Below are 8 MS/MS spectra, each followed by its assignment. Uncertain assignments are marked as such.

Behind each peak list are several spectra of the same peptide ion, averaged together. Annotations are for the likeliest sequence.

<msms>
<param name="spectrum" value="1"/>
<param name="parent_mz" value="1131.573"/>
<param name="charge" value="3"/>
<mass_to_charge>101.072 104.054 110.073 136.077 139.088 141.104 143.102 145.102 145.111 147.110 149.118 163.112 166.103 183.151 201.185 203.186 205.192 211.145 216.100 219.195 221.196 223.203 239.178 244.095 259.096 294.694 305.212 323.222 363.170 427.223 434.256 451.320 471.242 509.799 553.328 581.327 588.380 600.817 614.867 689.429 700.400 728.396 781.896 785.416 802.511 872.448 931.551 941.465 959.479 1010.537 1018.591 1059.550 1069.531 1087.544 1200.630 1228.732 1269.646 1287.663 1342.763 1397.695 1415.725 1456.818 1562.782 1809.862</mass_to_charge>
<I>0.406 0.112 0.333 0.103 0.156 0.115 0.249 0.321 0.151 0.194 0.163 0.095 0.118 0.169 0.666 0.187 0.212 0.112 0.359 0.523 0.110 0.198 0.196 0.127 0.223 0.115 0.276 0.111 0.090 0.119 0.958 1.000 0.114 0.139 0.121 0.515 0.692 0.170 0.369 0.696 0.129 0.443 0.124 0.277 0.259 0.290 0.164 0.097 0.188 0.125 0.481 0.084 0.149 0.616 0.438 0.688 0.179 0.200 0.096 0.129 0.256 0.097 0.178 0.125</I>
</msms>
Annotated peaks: 451.32 y1+ +K[iTRAQ8plex]; 588.38 y2+ +H; 294.69 y2++; 689.43 y3+ +T; 802.51 y4+ +I; 931.55 y5+ +E; 1018.59 y6+ +S; 509.80 y6++; 1228.73 y8+ +PL; 614.87 y8++; 1342.76 y9+ +N; 1456.82 y10+ +N; 434.26 b1+ +[iTRAQ8plex]-E; 581.33 b2+ +F; 728.40 b3+ +F; 785.42 b4+ +G; 872.45 b5+ +S; 959.48 b6+ +S; 1087.54 b7+ +Q; 1200.63 b8+ +L; 1287.66 b9+ +S; 1415.73 b10+ +Q; 1562.78 b11+ +F; 941.47 b6-H2O+; 1069.53 b7-H2O+; 1269.65 b9-H2O+; 1397.70 b10-H2O+; 553.33 a2+; 700.40 a3+; 1059.55 a7+; 183.15 internal PL-CO; 211.15 internal PL; 216.10 internal SQ; 244.10 internal DQ; 363.17 internal SQF; 427.22 internal PLSE; 101.07 imm Q; 104.05 imm M; 110.07 imm H; 305.21 whole tag
Proposed sequence: [iTRAQ8plex]-EFFGSSQLSQFMDQNNPLSEITHK[iTRAQ8plex]
Assignment confidence: 99%

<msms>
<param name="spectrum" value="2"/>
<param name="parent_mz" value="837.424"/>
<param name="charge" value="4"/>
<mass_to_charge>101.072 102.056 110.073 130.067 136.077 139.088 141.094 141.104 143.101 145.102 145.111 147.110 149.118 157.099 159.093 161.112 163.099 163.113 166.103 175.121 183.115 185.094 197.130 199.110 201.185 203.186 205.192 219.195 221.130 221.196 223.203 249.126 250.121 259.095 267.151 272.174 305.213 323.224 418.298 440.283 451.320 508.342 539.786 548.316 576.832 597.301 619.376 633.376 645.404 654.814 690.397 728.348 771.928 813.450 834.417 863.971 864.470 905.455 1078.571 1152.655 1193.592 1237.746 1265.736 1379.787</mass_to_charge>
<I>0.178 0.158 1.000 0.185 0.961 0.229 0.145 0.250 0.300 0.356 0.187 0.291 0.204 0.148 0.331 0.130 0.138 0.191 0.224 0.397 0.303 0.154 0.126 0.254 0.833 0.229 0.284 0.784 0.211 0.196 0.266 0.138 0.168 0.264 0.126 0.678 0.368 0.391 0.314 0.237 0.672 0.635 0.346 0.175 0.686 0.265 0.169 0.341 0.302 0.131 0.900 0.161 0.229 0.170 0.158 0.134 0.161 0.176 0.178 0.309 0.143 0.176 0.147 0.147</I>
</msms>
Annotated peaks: 451.32 y1+ +K[iTRAQ8plex]; 508.34 y2+ +G; 645.40 y3+ +H; 1078.57 y7+; 539.79 y7++; 1193.59 y8+ +N[Deamidated]; 597.30 y8++; 654.81 y9++ +D; 728.35 y10++ +F; 548.32 b7++; 1152.66 b8+ +G; 576.83 b8++; 1265.74 b9+ +I; 633.38 b9++; 1379.79 b10+ +N; 690.40 b10++; 771.93 b11++ +Y; 813.45 b12-H2O++; 863.97 b13-H2O++; 864.47 b13-NH3++; 1237.75 a9+; 157.10 internal VG; 221.13 internal TF-CO; 249.13 internal TF; 110.07 imm H; 136.08 imm Y; 305.21 whole tag
Proposed sequence: [iTRAQ8plex]-FRPYVGAGINYTTFFDN[Deamidated]GFNDHGK[iTRAQ8plex]
Assignment confidence: 98%

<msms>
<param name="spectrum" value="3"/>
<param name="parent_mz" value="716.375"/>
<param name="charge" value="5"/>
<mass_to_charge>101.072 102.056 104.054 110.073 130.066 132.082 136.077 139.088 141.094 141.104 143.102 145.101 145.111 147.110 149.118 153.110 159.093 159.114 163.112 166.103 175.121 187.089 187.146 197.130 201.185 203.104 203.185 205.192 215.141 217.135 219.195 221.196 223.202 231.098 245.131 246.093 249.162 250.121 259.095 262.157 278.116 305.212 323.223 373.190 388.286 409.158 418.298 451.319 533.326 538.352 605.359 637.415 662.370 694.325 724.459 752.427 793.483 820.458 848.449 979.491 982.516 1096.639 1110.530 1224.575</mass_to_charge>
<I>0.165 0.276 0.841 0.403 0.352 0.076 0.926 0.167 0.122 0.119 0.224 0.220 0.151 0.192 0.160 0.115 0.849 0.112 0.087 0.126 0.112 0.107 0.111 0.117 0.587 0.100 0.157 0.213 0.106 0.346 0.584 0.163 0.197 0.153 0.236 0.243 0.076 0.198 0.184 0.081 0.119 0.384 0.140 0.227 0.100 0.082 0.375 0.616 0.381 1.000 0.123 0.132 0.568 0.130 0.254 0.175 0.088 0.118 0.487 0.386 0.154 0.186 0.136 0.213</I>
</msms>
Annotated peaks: 451.32 y1+ +K[iTRAQ8plex]; 538.35 y2+ +S; 637.42 y3+ +V; 724.46 y4+ +S; 1096.64 y7+ +PFQ; 793.48 y9++ +GK[iTRAQ8plex]; 418.30 b1+ +[iTRAQ8plex]-I; 533.33 b2+ +D; 662.37 b3+ +E; 848.45 b4+ +W; 979.49 b5+ +M; 1110.53 b6+ +M; 1224.58 b7+ +N; 820.46 a4+; 187.15 internal LT-CO; 197.13 internal LT-H2O; 203.10 internal TE-CO; 215.14 internal LT; 217.14 internal PF-CO; 231.10 internal TE; 245.13 internal PF; 246.09 internal MN; 250.12 internal NY-CO; 278.12 internal NY; 373.19 internal PFQ; 409.16 internal MNY; 605.36 internal DGK[iTRAQ8plex]; 752.43 internal FDGK[iTRAQ8plex]; 101.07 imm Q; 102.06 imm E; 104.05 imm M; 136.08 imm Y; 159.09 imm W; 305.21 whole tag
Proposed sequence: [iTRAQ8plex]-IDEWMMNYLTEFDGK[iTRAQ8plex]PFQSVSK[iTRAQ8plex]
Assignment confidence: 99%

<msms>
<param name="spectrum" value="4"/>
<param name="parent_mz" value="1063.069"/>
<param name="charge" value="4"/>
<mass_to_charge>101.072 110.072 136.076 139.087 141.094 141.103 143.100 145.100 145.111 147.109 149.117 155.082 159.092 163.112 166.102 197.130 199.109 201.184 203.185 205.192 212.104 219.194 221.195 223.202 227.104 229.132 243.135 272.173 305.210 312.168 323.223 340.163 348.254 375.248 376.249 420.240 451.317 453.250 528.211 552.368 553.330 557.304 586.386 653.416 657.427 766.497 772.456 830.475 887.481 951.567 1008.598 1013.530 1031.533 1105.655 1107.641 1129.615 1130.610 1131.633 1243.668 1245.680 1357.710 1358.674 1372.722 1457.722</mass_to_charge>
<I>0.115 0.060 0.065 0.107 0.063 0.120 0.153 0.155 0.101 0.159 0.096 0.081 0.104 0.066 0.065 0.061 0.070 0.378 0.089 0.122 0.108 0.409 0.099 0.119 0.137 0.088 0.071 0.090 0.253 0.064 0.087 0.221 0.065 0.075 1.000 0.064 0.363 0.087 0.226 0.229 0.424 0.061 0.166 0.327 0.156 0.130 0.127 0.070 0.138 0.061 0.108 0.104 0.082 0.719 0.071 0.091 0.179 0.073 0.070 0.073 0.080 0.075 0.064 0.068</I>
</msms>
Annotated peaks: 451.32 y1+ +K[iTRAQ8plex]; 552.37 y2+ +T; 653.42 y3+ +T; 766.50 y4+ +L; 951.57 y6+ +GQ; 1008.60 y7+ +G; 1105.66 y8+ +P; 553.33 y8++; 376.25 b1+ +[iTRAQ8plex]-A; 586.39 b3+ +PL; 657.43 b4+ +A; 772.46 b5+ +N[Deamidated]; 887.48 b6+ +N[Deamidated]; 1031.53 b8+ +GS; 1130.61 b9+ +V; 1243.67 b10+ +L; 1372.72 b11+ +E; 375.25 y4-NH3++; 1013.53 b8-H2O+; 348.25 a1+; 155.08 internal PG; 197.13 internal VP; 199.11 internal TP; 212.10 internal PN; 227.10 internal PE; 243.14 internal LE; 340.16 internal PGGQ; 453.25 internal PGGQL; 528.21 internal PEWD; 830.48 internal PNK[iTRAQ8plex]W; 101.07 imm Q; 159.09 imm W; 305.21 whole tag
Proposed sequence: [iTRAQ8plex]-APLAN[Deamidated]N[Deamidated]GSVLEQSTPNK[iTRAQ8plex]WPEWDVPGGQLTTK[iTRAQ8plex]
Assignment confidence: 99%

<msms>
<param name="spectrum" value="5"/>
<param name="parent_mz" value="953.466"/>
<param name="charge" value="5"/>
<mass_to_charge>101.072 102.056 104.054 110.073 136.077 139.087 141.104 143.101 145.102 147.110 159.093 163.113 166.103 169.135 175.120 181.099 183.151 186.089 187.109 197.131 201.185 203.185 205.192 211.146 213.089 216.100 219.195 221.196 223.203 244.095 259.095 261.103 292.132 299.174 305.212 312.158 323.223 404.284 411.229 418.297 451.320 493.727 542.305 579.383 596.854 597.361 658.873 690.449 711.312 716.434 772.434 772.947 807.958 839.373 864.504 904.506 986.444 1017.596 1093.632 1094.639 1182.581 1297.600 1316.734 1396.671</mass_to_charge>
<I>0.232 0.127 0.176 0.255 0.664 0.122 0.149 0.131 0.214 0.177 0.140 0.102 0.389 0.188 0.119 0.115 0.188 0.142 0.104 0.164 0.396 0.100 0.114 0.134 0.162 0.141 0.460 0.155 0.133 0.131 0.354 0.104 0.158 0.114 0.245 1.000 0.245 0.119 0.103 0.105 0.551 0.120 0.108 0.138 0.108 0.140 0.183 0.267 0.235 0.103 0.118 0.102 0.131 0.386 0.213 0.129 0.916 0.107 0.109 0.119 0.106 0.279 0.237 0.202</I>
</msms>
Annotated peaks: 451.32 y1+ +K[iTRAQ8plex]; 579.38 y2+ +Q; 716.43 y3+ +H; 904.51 y5+ +MG; 1017.60 y6+ +L; 1316.73 y9+ +GLE; 658.87 y9++; 772.43 y11++ +NI; 807.96 y12++ +A; 864.50 y13++ +L; 711.31 b3+ +[iTRAQ8plex]-C[Carbamidomethyl]MD; 839.37 b4+ +Q; 986.44 b5+ +F; 1182.58 b7+ +PV; 1297.60 b8+ +D; 1396.67 b9+ +V; 186.09 internal GGA; 299.17 internal LAN; 312.16 internal PVD; 411.23 internal PVDV; 101.07 imm Q; 102.06 imm E; 104.05 imm M; 110.07 imm H; 136.08 imm Y; 305.21 whole tag; 772.95 y11++ 13C
Proposed sequence: [iTRAQ8plex]-C[Carbamidomethyl]MDQFPVDVYQGGAGTSVNM[Oxidation]N[Deamidated]TNEVLANIGLELMGHQK[iTRAQ8plex]
Assignment confidence: 30%
Alternatives: [iTRAQ8plex]-C[Carbamidomethyl]MDQFPVDVYQGGAGTSVN[Deamidated]M[Oxidation]NTNEVLANIGLELMGHQK[iTRAQ8plex] (30%); [iTRAQ8plex]-C[Carbamidomethyl]MDQFPVDVYQGGAGTSVNM[Oxidation]NTN[Deamidated]EVLANIGLELMGHQK[iTRAQ8plex] (30%)

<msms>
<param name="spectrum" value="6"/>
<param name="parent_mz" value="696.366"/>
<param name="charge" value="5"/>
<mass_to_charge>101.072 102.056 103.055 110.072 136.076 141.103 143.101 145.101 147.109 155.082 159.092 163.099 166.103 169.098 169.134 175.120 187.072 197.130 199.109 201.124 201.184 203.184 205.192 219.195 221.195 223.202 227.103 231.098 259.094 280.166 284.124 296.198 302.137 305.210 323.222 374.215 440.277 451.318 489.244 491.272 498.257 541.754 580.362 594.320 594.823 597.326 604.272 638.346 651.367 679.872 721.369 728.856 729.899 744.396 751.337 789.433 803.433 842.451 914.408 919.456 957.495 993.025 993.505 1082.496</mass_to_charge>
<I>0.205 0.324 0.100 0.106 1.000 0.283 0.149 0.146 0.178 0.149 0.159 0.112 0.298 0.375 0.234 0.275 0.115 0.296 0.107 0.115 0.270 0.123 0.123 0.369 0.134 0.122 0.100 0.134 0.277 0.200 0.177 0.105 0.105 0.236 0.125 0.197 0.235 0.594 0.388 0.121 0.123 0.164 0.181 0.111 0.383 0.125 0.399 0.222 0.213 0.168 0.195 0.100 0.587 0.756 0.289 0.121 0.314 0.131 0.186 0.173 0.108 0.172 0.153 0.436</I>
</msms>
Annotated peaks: 451.32 y1+ +K[iTRAQ8plex]; 580.36 y2+ +E; 842.45 y4+ +DF; 728.86 y10++; 729.90 b11++; 803.43 b12++ +F; 101.07 imm Q; 102.06 imm E; 305.21 whole tag
Proposed sequence: [iTRAQ8plex]-AARPDIQISSDFIVGFPGETTEDFEK[iTRAQ8plex]
Assignment confidence: 60%
Alternatives: something else (40%)

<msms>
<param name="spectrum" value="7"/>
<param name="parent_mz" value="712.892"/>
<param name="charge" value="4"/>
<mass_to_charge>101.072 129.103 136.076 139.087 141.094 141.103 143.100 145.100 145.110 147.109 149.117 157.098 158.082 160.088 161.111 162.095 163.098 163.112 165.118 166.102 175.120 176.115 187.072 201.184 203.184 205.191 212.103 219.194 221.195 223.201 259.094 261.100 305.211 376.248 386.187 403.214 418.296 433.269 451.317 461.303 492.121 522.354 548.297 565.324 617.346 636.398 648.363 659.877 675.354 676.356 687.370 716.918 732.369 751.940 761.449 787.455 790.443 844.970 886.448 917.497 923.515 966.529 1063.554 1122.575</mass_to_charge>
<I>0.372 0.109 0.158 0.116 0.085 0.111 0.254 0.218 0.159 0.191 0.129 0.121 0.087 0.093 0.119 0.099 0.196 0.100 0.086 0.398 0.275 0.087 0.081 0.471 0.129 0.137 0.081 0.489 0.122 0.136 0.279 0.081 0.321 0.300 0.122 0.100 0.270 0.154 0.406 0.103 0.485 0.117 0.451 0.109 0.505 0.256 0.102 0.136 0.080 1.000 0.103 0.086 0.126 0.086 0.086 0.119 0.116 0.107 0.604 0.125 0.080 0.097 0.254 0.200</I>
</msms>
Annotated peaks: 175.12 y1+ +R; 403.21 y3+ +PM; 617.35 y5+ +TL; 732.37 y6+ +N[Deamidated]; 886.45 y8+ +PG; 659.88 y9++ +K[iTRAQ8plex]; 751.94 y11++ +AI; 787.46 y12++ +A; 844.97 y13++ +D; 966.53 y16++ +SGV; 687.37 y17+++ +Q; 376.25 b1+ +[iTRAQ8plex]-A; 433.27 b2+ +G; 548.30 b3+ +D; 676.36 b4+ +Q; 917.50 b6+ +IQ; 386.19 y3-NH3+; 648.36 a4+; 101.07 imm Q; 305.21 whole tag
Proposed sequence: [iTRAQ8plex]-AGDQIQSGVDAAIK[iTRAQ8plex]PGN[Deamidated]TLPMR
Assignment confidence: 99%

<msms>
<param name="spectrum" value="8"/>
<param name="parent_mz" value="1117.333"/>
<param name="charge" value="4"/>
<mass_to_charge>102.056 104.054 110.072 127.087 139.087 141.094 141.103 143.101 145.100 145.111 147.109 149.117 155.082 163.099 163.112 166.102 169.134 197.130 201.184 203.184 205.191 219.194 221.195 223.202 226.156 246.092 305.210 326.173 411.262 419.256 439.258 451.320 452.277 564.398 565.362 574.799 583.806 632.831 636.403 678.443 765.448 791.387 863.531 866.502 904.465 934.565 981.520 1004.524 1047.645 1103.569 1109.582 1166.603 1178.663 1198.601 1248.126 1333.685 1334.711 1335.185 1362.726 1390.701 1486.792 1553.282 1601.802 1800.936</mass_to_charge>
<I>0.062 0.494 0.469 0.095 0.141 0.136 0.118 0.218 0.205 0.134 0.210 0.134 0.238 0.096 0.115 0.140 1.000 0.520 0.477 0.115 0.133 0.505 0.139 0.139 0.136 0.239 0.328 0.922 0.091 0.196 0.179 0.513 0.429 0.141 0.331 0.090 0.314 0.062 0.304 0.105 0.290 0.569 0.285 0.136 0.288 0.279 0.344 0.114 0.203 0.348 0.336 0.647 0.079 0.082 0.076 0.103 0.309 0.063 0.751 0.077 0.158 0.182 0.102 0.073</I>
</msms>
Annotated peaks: 451.32 y1+ +K[iTRAQ8plex]; 226.16 y1++; 564.40 y2+ +L; 678.44 y3+ +N; 863.53 y5+ +GQ; 934.57 y6+ +A; 1047.65 y7+ +L; 1178.66 y8+ +M; 439.26 y9+++ +H; 1486.79 y11+ +GN; 1601.80 y12+ +D; 1333.69 y22++; 1004.52 y35++++; 452.28 b1+ +[iTRAQ8plex]-F; 565.36 b2+ +L; 636.40 b3+ +A; 765.45 b4+ +E; 866.50 b5+ +T; 981.52 b6+ +D; 1109.58 b7+ +Q; 1166.60 b8+ +G; 1362.73 b10+ +PV; 1800.94 b14+; 1334.71 a10+; 127.09 internal GP-CO; 155.08 internal GP; 169.13 internal PV-CO; 197.13 internal PV; 326.17 internal PVE; 102.06 imm E; 104.05 imm M; 110.07 imm H; 305.21 whole tag
Proposed sequence: [iTRAQ8plex]-FLAETDQGPVPVEITAVEDDHVVVDGNHMLAGQNLK[iTRAQ8plex]
Assignment confidence: 99%

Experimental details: The material is from Escherichia coli. MS/MS fragmentation: HCD.